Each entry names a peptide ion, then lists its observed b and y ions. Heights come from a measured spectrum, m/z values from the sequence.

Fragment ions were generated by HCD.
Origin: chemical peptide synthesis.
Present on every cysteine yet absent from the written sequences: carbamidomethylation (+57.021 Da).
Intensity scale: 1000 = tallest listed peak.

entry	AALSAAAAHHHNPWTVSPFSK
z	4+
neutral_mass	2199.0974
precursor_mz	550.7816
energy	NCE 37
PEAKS
m/z 143.081 (I 724) = b2 | m/z 147.113 (I 181) = y1 |
m/z 234.145 (I 523) = y2 | m/z 239.637 (I 35) = y4++ |
m/z 256.166 (I 47) = b3 | m/z 343.198 (I 73) = b4 |
m/z 381.213 (I 151) = y3 | m/z 414.235 (I 30) = b5 |
m/z 451.236 (I 12) = b10++ | m/z 478.266 (I 1000) = y4 |
m/z 485.272 (I 30) = b6 | m/z 524.777 (I 131) = y9++ |
m/z 565.298 (I 705) = y5 | m/z 572.618 (I 14) = y15+++ |
m/z 576.786 (I 210) = b12++ | m/z 596.297 (I 28) = y16+++ |
m/z 625.313 (I 80) = b13++ | m/z 648.987 (I 41) = y18+++ |
m/z 650.328 (I 73) = y11++ | m/z 664.366 (I 318) = y6 |
m/z 686.682 (I 14) = y19+++ | m/z 710.361 (I 24) = y20+++ |
m/z 718.353 (I 19) = b14++ | m/z 718.857 (I 112) = y12++ |
m/z 765.414 (I 644) = y7 | m/z 787.387 (I 65) = y13++ |
m/z 822.905 (I 41) = y14++ | m/z 858.424 (I 96) = y15++ |
m/z 893.942 (I 85) = y16++ | m/z 901.464 (I 26) = b10 |
m/z 929.461 (I 55) = y17++ | m/z 951.493 (I 152) = y8 |
m/z 972.977 (I 108) = y18++ | m/z 1048.546 (I 376) = y9 |
m/z 1152.566 (I 32) = b12 | m/z 1162.589 (I 89) = y10 |
m/z 1299.648 (I 68) = y11 | m/z 1436.707 (I 34) = y12

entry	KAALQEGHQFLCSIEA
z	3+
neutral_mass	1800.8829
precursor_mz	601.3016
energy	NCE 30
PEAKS
m/z 219.098 (I 214) = y2 | m/z 482.254 (I 351) = b9++ |
m/z 555.788 (I 913) = b10++ | m/z 612.330 (I 899) = b11++ |
m/z 692.346 (I 645) = b12++ | m/z 735.862 (I 1000) = b13++ |
m/z 792.404 (I 179) = b14++ | m/z 835.442 (I 167) = b8 |
m/z 856.925 (I 100) = b15++ | m/z 963.501 (I 106) = b9

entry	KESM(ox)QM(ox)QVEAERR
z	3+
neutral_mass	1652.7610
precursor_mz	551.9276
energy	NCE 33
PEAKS
m/z 166.114 (I 1000) = y2++ | m/z 175.119 (I 273) = y1 |
m/z 258.145 (I 154) = b2 | m/z 266.154 (I 289) = y4++ |
m/z 310.639 (I 20) = b5++ | m/z 330.675 (I 62) = y5++ |
m/z 331.220 (I 149) = y2 | m/z 345.177 (I 42) = b3 |
m/z 380.209 (I 69) = y6++ | m/z 384.157 (I 86) = b6++ |
m/z 444.238 (I 87) = y7++ | m/z 448.186 (I 60) = b7++ |
m/z 460.263 (I 27) = y3 | m/z 497.720 (I 9) = b8++ |
m/z 517.756 (I 105) = y8++ | m/z 581.785 (I 130) = y9++ |
m/z 620.271 (I 44) = b5 | m/z 655.303 (I 82) = y10++ |
m/z 660.342 (I 123) = y5 | m/z 698.819 (I 811) = y11++ |
m/z 740.332 (I 40) = b12++ | m/z 759.411 (I 30) = y6 |
m/z 763.340 (I 670) = y12++ | m/z 767.306 (I 31) = b6 |
m/z 895.365 (I 27) = b7 | m/z 1323.556 (I 12) = b11

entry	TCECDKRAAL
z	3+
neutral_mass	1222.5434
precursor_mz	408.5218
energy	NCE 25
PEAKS
m/z 132.102 (I 39) = y1 | m/z 203.139 (I 10) = y2 |
m/z 262.086 (I 93) = b2 | m/z 274.176 (I 2) = y3 |
m/z 279.690 (I 75) = y5++ | m/z 337.203 (I 12) = y6++ |
m/z 391.128 (I 8) = b3 | m/z 417.219 (I 109) = y7++ |
m/z 430.277 (I 28) = y4 | m/z 475.695 (I 4) = b7++ |
m/z 481.740 (I 553) = y8++ | m/z 511.213 (I 7) = b8++ |
m/z 546.732 (I 28) = b9++ | m/z 551.159 (I 2) = b4 |
m/z 558.372 (I 49) = y5 | m/z 561.755 (I 1000) = y9++ |
m/z 666.186 (I 6) = b5 | m/z 673.399 (I 20) = y6 |
m/z 833.430 (I 21) = y7 | m/z 962.472 (I 2) = y8

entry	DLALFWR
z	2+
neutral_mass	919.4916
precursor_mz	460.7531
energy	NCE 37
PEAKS
m/z 175.119 (I 388) = y1 | m/z 229.118 (I 688) = b2 |
m/z 300.155 (I 159) = b3 | m/z 311.179 (I 5) = y4++ |
m/z 361.198 (I 170) = y2 | m/z 508.267 (I 484) = y3 |
m/z 621.351 (I 510) = y4 | m/z 692.388 (I 1000) = y5

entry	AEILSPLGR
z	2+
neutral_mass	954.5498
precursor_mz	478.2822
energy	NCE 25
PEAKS
m/z 175.119 (I 7) = y1 | m/z 201.087 (I 645) = b2 |
m/z 221.642 (I 14) = y4++ | m/z 232.140 (I 13) = y2 |
m/z 265.158 (I 24) = y5++ | m/z 314.171 (I 491) = b3 |
m/z 321.700 (I 5) = y6++ | m/z 345.224 (I 8) = y3 |
m/z 378.242 (I 92) = y7++ | m/z 427.255 (I 84) = b4 |
m/z 442.277 (I 437) = y4 | m/z 442.764 (I 5) = y8++ |
m/z 514.287 (I 43) = b5 | m/z 529.309 (I 1000) = y5 |
m/z 642.393 (I 920) = y6 | m/z 755.477 (I 496) = y7 |
m/z 884.520 (I 5) = y8